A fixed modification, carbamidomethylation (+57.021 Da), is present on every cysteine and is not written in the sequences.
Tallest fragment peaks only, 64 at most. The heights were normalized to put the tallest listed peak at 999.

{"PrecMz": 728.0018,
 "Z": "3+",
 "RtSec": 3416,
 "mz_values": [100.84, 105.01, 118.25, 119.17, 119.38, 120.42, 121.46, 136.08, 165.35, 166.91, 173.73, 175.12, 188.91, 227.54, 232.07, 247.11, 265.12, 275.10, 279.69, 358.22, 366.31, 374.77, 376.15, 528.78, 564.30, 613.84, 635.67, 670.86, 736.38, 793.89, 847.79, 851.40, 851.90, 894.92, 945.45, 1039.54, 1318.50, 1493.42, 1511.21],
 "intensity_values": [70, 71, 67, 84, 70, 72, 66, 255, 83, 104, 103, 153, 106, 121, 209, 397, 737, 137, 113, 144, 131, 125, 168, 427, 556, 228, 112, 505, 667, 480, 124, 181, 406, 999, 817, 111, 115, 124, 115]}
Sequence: EYTSDDMNVAPEDRVWVR, probability 99%
Mods: none
Explained intensity: 69%
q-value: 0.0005
Organism: Homo sapiens
Measured neutral mass: 2180.984 Da
Stretches of unproven order: E1-Y2, P11-D13, R14-V17
Marked peaks: 175.12 y1, 358.22 y5(2+), 528.78 y8(2+), 564.30 y9(2+), 613.84 y10(2+), 670.86 y11(2+), 736.38 y12(2+), 793.89 y13(2+), 851.40 y14(2+), 894.92 y15(2+), 945.45 y16(2+), 1039.54 y8-NH3, 275.10 b2-H2O, 376.15 b3-H2O, 265.12 a2, 136.08 Imm-Y

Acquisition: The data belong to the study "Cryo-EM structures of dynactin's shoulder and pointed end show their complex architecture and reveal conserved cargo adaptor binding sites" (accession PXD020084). Species sampled: Homo sapiens. Structural study of the dynactin complex combining cryo-EM with crosslinking mass spectrometry to build models of the shoulder and pointed end. Purified dynactin was crosslinked with BS3, digested, and crosslinked peptides were enriched by strong cation exchange and size exclusion chromatography fractionation before LC-MS/MS; crosslinks support subunit assignment. The sample: run type: fraction series; material: purified dynactin complex from brain; treatment: BS3 crosslinking; dose: 1.5 mM BS3; time: 2 hours crosslinking at 4 °C; extract: strong cation exchange crosslink enrichment; fraction: SCX fractions 16-17. The proteins had been digested by trypsin. Instrument of acquisition: Orbitrap Fusion Lumos.